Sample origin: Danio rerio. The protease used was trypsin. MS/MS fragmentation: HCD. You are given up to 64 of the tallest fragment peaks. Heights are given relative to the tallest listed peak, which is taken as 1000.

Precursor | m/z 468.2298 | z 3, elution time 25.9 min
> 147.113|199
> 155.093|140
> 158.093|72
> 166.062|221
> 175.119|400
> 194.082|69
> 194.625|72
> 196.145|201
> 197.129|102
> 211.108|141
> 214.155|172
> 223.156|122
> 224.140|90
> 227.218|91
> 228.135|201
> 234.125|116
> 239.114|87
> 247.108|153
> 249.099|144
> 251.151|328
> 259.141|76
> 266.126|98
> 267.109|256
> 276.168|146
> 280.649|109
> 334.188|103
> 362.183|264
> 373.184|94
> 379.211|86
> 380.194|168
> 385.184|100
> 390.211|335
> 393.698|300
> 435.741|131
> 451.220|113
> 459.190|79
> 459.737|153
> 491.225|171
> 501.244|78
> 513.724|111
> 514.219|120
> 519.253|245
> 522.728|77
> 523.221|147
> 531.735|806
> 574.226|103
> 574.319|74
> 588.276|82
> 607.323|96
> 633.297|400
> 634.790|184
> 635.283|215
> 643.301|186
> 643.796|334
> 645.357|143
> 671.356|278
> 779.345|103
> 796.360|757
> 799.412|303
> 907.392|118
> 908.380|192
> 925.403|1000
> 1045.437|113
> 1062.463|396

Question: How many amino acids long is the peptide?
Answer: Number of residues: 11.

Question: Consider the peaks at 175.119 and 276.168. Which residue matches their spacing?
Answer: The peaks are 101.049 apart, matching threonine (T) with residue mass 101.048.

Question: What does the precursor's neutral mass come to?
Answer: 1401.668 Da, obtained as 3 × (m/z − 1.00728).

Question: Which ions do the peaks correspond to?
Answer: {"y1 +R": 175.119, "y2 +T": 276.168, "y3 +N": 390.211, "y4 +E": 519.253, "y5 +N": 633.297, "y6 +Y": 796.360, "y7 +E": 925.403, "y8 +H": 1062.463, "y8 2+": 531.735, "y9 2+ +I": 588.276, "b2 +VQ": 228.135, "b5 +IHE": 607.323, "y1-NH3": 158.093, "y2-NH3": 259.141, "y3-NH3": 373.184, "y4-H2O": 501.244, "y7-H2O": 907.392, "y7-NH3": 908.380, "y8-NH3": 1045.437, "y8-H2O 2+": 522.728, "y8-NH3 2+": 523.221, "y10-H2O 2+": 643.301, "y10-NH3 2+": 643.796, "b2-NH3": 211.108, "int IH-CO": 223.156, "int HE-CO": 239.114, "int HE-H2O": 249.099, "int IH": 251.151, "int HE": 267.109, "int IHE-H2O": 362.183, "int QIH": 379.211, "int IHE": 380.194}

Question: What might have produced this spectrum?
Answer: VQIHEYNENTR
ID confidence: confident, 99%
Close rivals: none

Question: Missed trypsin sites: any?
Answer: The peptide contains none.

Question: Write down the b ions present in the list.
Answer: b2 and b5.